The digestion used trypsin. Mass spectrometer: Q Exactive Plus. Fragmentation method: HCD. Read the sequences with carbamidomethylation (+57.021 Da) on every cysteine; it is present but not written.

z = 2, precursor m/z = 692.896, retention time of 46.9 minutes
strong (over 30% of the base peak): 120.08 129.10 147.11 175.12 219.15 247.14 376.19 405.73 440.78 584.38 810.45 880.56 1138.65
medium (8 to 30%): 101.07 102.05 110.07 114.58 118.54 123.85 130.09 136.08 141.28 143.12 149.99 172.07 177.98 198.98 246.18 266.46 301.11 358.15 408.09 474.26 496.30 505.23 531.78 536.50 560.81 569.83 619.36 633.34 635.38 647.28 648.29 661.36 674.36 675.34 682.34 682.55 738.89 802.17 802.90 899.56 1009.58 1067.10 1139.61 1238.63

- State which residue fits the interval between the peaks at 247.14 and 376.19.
  Gap: 129.05 | Match: glutamate (E) | Residue mass: 129.04

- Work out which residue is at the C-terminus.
  Residue: lysine (K).

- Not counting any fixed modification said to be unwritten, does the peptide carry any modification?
  None to report.

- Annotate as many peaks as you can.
  880.56 y8
219.15 a2
247.14 b2
120.08 Imm-F
129.10 y1-H2O
1138.65 y10
584.38 y5
147.11 y1
376.19 b3
440.78 y8(2+)
102.05 Imm-E
569.83 y10(2+)
635.38 internal-PAKPQI
505.23 b4
619.36 y11(2+)
1139.61 b10
246.18 y2
130.09 y1-NH3
101.07 Imm-Q
496.30 y9-H2O(2+)

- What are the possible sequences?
  FVEEPAKPQIVK (secure)

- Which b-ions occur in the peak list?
  b2, b3, b4 and b10.

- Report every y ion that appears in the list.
  y1, y2, y5, y8, y10 and y11.